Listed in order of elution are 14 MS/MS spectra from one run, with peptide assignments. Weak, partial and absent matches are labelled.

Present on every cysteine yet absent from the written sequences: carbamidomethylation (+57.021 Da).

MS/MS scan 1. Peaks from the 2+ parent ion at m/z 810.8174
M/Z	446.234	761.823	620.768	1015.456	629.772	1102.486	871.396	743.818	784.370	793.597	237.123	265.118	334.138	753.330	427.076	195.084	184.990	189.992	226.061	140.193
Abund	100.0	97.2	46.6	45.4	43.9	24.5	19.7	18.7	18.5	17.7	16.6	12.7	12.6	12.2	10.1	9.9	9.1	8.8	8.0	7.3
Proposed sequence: TYS[+79.9663]SSGSSGGSHPSSR 0.75; else TYSS[+79.9663]SGSSGGSHPSSR 0.15; else something else 0.10
Fragment annotation (first sequence): 237.123 -> a(2), 265.118 -> b(2), 334.138 -> b(3)-H3PO4, 446.234 -> y(4), 629.772 -> y(14)-H3PO4++, 761.823 -> parent-H3PO4++, 784.370 -> y(8), 871.396 -> y(9), 1015.456 -> y(11), 1102.486 -> y(12)

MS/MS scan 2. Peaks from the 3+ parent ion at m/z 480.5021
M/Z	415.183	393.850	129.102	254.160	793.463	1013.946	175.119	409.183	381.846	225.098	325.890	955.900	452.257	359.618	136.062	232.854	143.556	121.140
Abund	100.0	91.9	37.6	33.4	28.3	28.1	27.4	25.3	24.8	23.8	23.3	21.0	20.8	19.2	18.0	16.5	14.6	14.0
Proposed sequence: HSHSHS[+79.9663]PM[+15.9949]S[+79.9663]TR 0.20; else HSHS[+79.9663]HS[+79.9663]PM[+15.9949]STR 0.20; else HSHSHS[+79.9663]PM[+15.9949]ST[+79.9663]R 0.10; else something else 0.50
Fragment annotation (first sequence): 175.119 -> y(1), 225.098 -> b(2)

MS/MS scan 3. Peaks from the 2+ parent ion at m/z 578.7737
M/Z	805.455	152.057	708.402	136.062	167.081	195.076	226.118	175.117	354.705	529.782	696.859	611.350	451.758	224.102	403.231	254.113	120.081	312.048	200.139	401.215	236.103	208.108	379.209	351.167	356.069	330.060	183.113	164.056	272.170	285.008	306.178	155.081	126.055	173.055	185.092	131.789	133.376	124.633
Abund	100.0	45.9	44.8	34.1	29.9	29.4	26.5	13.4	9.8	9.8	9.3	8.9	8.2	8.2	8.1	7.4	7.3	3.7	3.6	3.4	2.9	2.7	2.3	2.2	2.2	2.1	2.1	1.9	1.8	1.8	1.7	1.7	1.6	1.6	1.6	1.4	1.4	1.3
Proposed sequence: SS[+79.9663]PPPPLPER 0.85; else S[+79.9663]SPPPPLPER 0.15
Fragment annotation (first sequence): 175.117 -> y(1), 254.113 -> b(3)-H3PO4, 306.178 -> y(5)++, 351.167 -> b(4)-H3PO4, 354.705 -> y(6)++, 401.215 -> y(3), 403.231 -> y(7)++, 451.758 -> y(8)++, 529.782 -> parent-H3PO4++, 611.350 -> y(5), 708.402 -> y(6), 805.455 -> y(7)

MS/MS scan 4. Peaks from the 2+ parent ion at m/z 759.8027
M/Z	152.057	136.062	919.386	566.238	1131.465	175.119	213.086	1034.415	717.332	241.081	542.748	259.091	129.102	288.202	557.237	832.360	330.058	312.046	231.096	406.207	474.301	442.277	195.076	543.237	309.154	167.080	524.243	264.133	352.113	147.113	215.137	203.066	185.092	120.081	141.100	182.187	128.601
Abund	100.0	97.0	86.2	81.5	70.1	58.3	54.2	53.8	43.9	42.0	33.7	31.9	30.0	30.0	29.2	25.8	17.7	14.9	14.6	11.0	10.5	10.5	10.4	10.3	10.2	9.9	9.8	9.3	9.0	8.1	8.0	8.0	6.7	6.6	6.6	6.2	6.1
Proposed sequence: EEEPDSDY[+79.9663]SVIR 0.99
Fragment annotation: 175.119 -> y(1), 185.092 -> int. PD-CO, 203.066 -> int. DS, 213.086 -> int. PD, 231.096 -> a(2), 241.081 -> b(2)-H2O, 259.091 -> b(2), 288.202 -> y(2), 474.301 -> y(4), 557.237 -> y(9)-H2O++, 566.238 -> y(9)++, 717.332 -> y(5), 832.360 -> y(6), 919.386 -> y(7), 1034.415 -> y(8), 1131.465 -> y(9)

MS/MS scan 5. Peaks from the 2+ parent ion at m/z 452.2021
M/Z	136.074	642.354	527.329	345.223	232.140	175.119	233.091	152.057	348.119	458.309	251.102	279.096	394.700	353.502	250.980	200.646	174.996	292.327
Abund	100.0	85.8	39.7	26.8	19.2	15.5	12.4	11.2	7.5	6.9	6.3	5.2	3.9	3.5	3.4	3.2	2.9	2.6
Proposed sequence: YDS[+79.9663]LLGR 0.99
Fragment annotation: 136.074 -> imm. Y, 175.119 -> y(1), 232.140 -> y(2), 251.102 -> a(2), 279.096 -> b(2), 345.223 -> y(3), 348.119 -> b(3)-H3PO4, 458.309 -> y(4), 527.329 -> y(5)-H3PO4, 642.354 -> y(6)-H3PO4

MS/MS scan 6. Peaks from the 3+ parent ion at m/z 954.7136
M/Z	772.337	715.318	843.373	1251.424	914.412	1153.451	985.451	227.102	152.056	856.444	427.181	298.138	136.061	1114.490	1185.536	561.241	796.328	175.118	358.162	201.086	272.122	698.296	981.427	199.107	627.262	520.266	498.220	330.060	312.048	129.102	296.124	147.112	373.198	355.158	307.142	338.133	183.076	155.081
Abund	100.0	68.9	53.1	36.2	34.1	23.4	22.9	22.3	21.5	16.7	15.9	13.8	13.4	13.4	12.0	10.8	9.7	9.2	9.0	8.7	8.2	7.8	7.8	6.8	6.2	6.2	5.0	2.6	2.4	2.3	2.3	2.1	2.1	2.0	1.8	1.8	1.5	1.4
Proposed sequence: RFSFCCS[+79.9663]PEPEAEAEAAAGPGPCER 0.70; else RFS[+79.9663]FCCSPEPEAEAEAAAGPGPCER 0.20
Fragment annotation (first sequence): 155.081 -> int. GP, 175.118 -> y(1), 183.076 -> int. EA-H2O, 199.107 -> int. PE-CO, 201.086 -> int. EA, 227.102 -> int. PE, 272.122 -> y(4)-H2O++, 298.138 -> int. PEA, 358.162 -> y(6)++, 373.198 -> b(3)-H2O, 427.181 -> int. EPEA, 498.220 -> int. PEAEA, 520.266 -> b(4)-H2O, 561.241 -> y(4), 627.262 -> int. PEAEAE, 698.296 -> b(5), 715.318 -> y(6), 772.337 -> y(7), 843.373 -> y(8), 914.412 -> y(9), 985.451 -> y(10), 1114.490 -> y(11), 1153.451 -> b(9)-H3PO4, 1185.536 -> y(12), 1251.424 -> b(9)

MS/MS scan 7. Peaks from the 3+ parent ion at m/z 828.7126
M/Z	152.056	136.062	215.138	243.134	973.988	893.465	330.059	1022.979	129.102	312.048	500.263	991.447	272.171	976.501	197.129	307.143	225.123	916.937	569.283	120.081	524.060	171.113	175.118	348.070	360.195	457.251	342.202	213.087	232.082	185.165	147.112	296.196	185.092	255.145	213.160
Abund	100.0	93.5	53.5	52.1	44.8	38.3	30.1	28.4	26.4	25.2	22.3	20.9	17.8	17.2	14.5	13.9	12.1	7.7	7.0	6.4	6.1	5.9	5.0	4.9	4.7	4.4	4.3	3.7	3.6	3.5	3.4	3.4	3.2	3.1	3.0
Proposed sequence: ELVPDSNSTQLKT[+79.9663]PQVS[+79.9663]PMPR 0.35; else ELVPDS[+79.9663]NSTQLKTPQVS[+79.9663]PMPR 0.25; else ELVPDSNS[+79.9663]TQLKTPQVS[+79.9663]PMPR 0.20; else ELVPDSNST[+79.9663]QLKTPQVS[+79.9663]PMPR 0.10
Fragment annotation (first sequence): 175.118 -> y(1), 215.138 -> a(2), 225.123 -> b(2)-H2O, 243.134 -> b(2), 255.145 -> y(2)-NH3, 272.171 -> y(2), 342.202 -> b(3), 500.263 -> y(4), 569.283 -> y(5)-H3PO4, 893.465 -> y(8)-H3PO4, 916.937 -> y(16)-H3PO4++, 991.447 -> y(8), 1022.979 -> y(18)-H3PO4++

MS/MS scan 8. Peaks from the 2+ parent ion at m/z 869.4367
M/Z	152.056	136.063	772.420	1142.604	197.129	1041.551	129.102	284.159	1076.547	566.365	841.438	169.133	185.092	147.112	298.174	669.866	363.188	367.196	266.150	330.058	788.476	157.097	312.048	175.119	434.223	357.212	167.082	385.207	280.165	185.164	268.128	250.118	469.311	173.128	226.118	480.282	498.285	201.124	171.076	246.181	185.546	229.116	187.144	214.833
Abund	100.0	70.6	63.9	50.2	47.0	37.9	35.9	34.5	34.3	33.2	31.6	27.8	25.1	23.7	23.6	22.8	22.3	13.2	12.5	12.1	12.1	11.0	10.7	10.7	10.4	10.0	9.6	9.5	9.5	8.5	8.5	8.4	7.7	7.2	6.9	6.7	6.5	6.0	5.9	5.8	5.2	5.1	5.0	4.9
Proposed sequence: LTSPVTSIS[+79.9663]PIQASEK 0.95
Fragment annotation: 129.102 -> y(1)-H2O, 147.112 -> y(1), 187.144 -> a(2), 197.129 -> b(2)-H2O, 280.165 -> int. PVT-H2O, 284.159 -> b(3)-H2O, 298.174 -> int. PVT, 363.188 -> y(3), 385.207 -> int. TSPV, 434.223 -> y(4), 480.282 -> b(5)-H2O, 498.285 -> b(5), 669.866 -> y(13)-H3PO4++, 772.420 -> y(7), 841.438 -> y(8)-H3PO4, 1041.551 -> y(10)-H3PO4, 1142.604 -> y(11)-H3PO4

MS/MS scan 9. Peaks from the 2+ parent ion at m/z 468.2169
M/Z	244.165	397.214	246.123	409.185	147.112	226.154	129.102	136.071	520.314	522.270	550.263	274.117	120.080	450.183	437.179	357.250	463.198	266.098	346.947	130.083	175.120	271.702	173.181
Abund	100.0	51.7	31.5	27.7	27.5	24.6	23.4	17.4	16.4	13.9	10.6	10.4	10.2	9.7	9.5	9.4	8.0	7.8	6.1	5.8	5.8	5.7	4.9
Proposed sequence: TS[+79.9663]FYLPK 0.65; else T[+79.9663]SFYLPK 0.35
Fragment annotation (first sequence): 120.080 -> imm. F, 129.102 -> y(1)-H2O, 147.112 -> y(1), 226.154 -> y(2)-H2O, 244.165 -> y(2), 357.250 -> y(3), 409.185 -> y(6)-NH3++, 520.314 -> y(4)

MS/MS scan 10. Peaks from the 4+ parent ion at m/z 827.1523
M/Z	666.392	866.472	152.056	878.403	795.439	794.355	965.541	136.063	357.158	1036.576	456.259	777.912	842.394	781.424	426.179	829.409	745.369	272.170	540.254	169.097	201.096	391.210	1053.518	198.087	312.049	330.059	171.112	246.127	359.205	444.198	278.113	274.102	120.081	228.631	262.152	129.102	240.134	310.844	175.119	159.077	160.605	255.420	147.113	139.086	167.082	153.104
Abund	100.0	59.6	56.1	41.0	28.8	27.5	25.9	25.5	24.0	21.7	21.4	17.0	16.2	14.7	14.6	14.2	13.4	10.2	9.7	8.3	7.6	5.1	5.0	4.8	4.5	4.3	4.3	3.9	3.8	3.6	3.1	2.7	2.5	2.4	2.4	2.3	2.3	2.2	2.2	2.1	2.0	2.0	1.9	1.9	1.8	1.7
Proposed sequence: LGGAEEERPGT[+79.9663]PELAPAPMQSAAVAEPLPSPR 0.90
Fragment annotation: 153.104 -> b(2)-H2O, 159.077 -> int. SA, 169.097 -> int. AP, 171.112 -> b(2), 175.119 -> y(1), 228.631 -> y(4)++, 240.134 -> int. APA, 272.170 -> y(2), 357.158 -> int. PMQ, 359.205 -> y(3), 456.259 -> y(4), 540.254 -> b(11)-H3PO4++, 666.392 -> y(6), 745.369 -> b(15)-H3PO4++, 794.355 -> b(15)++, 795.439 -> y(7), 829.409 -> b(17)-H3PO4++, 842.394 -> b(8), 866.472 -> y(8), 878.403 -> b(17)++, 965.541 -> y(9), 1036.576 -> y(10)

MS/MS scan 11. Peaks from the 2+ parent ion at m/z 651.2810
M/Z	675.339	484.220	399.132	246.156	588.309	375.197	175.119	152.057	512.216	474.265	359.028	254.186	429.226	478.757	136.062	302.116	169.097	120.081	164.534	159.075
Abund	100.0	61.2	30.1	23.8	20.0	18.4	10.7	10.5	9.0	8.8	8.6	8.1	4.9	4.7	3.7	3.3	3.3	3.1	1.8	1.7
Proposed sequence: CSVS[+79.9663]LSNVEAR 0.90; else CS[+79.9663]VSLSNVEAR 0.05
Fragment annotation (first sequence): 175.119 -> y(1), 246.156 -> y(2), 375.197 -> y(3), 429.226 -> y(8)-H3PO4++, 474.265 -> y(4), 478.757 -> y(9)-H3PO4++, 588.309 -> y(5), 675.339 -> y(6)

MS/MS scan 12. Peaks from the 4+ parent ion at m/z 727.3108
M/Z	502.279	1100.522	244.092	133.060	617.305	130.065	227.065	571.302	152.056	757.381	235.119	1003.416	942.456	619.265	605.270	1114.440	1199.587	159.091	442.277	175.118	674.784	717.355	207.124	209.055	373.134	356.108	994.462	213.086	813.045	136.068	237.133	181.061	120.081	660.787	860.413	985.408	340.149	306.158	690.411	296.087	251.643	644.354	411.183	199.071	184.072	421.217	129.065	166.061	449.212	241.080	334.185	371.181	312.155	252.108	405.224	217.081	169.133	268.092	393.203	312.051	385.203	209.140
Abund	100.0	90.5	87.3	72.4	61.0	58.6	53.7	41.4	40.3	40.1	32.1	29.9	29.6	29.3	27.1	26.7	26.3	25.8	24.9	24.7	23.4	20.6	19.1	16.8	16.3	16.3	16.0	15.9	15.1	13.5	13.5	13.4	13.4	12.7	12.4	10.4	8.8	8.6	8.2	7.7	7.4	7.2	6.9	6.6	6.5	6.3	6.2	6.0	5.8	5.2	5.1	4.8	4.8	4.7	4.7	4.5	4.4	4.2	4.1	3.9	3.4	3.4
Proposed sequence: DQEPDVHYDFEPHVSANAWS[+79.9663]PVMR 0.99
Fragment annotation: 120.081 -> imm. F, 159.091 -> imm. W, 175.118 -> y(1), 207.124 -> int. PH-CO, 209.140 -> int. VH-CO, 213.086 -> int. PD, 227.065 -> b(2)-NH3, 235.119 -> int. PH, 237.133 -> int. VH, 244.092 -> b(2), 251.643 -> y(4)++, 306.158 -> y(2), 312.155 -> int. PDV, 334.185 -> int. PHV, 356.108 -> b(3)-NH3, 373.134 -> b(3), 405.224 -> y(3), 421.217 -> int. PHVS, 449.212 -> int. PDVH, 502.279 -> y(4), 571.302 -> y(5)-H3PO4, 717.355 -> y(13)-H3PO4++, 757.381 -> y(6)-H3PO4, 942.456 -> y(8)-H3PO4, 994.462 -> y(17)-H3PO4++, 1100.522 -> y(10)-H3PO4, 1199.587 -> y(11)-H3PO4

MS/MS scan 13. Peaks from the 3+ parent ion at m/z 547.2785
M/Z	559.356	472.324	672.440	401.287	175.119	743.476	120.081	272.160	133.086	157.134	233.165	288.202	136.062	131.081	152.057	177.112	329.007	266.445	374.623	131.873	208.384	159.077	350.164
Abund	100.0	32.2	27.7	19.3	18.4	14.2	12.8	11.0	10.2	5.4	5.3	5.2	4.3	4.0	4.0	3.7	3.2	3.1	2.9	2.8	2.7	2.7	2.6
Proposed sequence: LFGHSS[+79.9663]TSALSAILR 0.40; else LFGHS[+79.9663]STSALSAILR 0.35; else LFGHSSTS[+79.9663]ALSAILR 0.15; else LFGHSST[+79.9663]SALSAILR 0.10
Fragment annotation (first sequence): 120.081 -> imm. F, 131.081 -> int. SA-CO, 159.077 -> int. SA, 175.119 -> y(1), 233.165 -> a(2), 272.160 -> int. SAL, 288.202 -> y(2), 401.287 -> y(3), 472.324 -> y(4), 559.356 -> y(5), 672.440 -> y(6), 743.476 -> y(7)

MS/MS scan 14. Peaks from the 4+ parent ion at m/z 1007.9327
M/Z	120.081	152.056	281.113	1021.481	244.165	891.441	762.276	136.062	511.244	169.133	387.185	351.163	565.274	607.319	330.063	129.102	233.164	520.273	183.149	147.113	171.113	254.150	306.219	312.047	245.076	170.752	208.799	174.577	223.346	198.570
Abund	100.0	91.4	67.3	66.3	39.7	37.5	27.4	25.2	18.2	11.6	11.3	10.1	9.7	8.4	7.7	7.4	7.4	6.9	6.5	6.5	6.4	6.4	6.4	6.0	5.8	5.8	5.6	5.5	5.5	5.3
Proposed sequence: DLLASHSAEDEAEDSAMS[+79.9663]PIPVGPPS[+79.9663]PFPTSEDFTPK 0.25; else DLLAS[+79.9663]HSAEDEAEDSAMSPIPVGPPS[+79.9663]PFPTSEDFTPK 0.10; else DLLASHS[+79.9663]AEDEAEDSAMSPIPVGPPS[+79.9663]PFPTSEDFTPK 0.10; else DLLASHSAEDEAEDS[+79.9663]AMSPIPVGPPS[+79.9663]PFPTSEDFTPK 0.05; else something else 0.50
Fragment annotation (first sequence): 120.081 -> imm. F, 129.102 -> y(1)-H2O, 147.113 -> y(1), 244.165 -> y(2), 245.076 -> int. ED, 254.150 -> int. PVG, 511.244 -> y(9)++, 891.441 -> y(17)-H3PO4++, 1021.481 -> y(9)

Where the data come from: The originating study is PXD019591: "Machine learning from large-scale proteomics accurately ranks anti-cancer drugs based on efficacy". The sample was sourced from Homo sapiens. Recorded for this sample: material: cancer cell line. Digestion enzyme: trypsin. Data were collected on Q Exactive Plus.